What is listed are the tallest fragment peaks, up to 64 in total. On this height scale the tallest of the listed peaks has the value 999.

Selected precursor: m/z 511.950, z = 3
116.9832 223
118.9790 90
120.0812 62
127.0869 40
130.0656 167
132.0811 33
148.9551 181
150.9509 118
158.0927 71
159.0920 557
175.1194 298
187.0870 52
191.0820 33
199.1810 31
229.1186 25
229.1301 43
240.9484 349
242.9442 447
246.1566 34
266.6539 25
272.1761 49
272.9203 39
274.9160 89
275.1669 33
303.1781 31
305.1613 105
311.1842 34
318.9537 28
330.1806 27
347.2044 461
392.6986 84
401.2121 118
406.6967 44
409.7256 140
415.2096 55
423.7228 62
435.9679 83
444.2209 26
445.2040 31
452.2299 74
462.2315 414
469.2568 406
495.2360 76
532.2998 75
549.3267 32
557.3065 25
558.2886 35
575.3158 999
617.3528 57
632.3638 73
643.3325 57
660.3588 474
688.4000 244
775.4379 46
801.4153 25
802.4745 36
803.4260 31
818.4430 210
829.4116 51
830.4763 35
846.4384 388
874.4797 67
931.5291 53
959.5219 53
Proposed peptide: K(carb)RFGQWILDTAR
How sure: leaning, 80%
Lower-ranked matches: (carb)-KRFGQWILDTAR - doubtful, 10%
From protein: Protogloblin ApPgb (NITINOP_1476, A0A0S4KPT6)
Fragment annotation under the best match:
116.9832 223 ?
118.9790 90 ?
120.0812 62 F immonium
127.0869 40 ?
130.0656 167 ?
132.0811 33 ?
148.9551 181 ?
150.9509 118 ?
158.0927 71 y1-17
159.0920 557 W immonium
175.1194 298 y1
187.0870 52 ?
191.0820 33 ?
199.1810 31 ?
229.1186 25 internal LD
229.1301 43 y2-17
240.9484 349 ?
242.9442 447 ?
246.1566 34 y2
266.6539 25 b4^2
272.1761 49 ?
272.9203 39 ?
274.9160 89 ?
275.1669 33 ?
303.1781 31 ?
305.1613 105 ?
311.1842 34 b2-17
318.9537 28 ?
330.1806 27 y3-17
347.2044 461 y3
392.6986 84 ?
401.2121 118 ?
406.6967 44 ?
409.7256 140 ?
415.2096 55 b6-17^2
423.7228 62 b6^2
435.9679 83 ?
444.2209 26 y4-18
445.2040 31 y4-17
452.2299 74 ?
462.2315 414 y4
469.2568 406 ?
495.2360 76 ?
532.2998 75 b4
549.3267 32 ?
557.3065 25 y5-18
558.2886 35 y5-17
575.3158 999 y5
617.3528 57 ?
632.3638 73 a5
643.3325 57 b5-17
660.3588 474 b5
688.4000 244 y6
775.4379 46 ?
801.4153 25 ?
802.4745 36 ?
803.4260 31 ?
818.4430 210 a6
829.4116 51 b6-17
830.4763 35 ?
846.4384 388 b6
874.4797 67 y7
931.5291 53 a7
959.5219 53 b7

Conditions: Sample species: Candidatus Nitrospira inopinata. Cleaved with trypsin. Instrument: Q Exactive HF (fragmentation by HCD).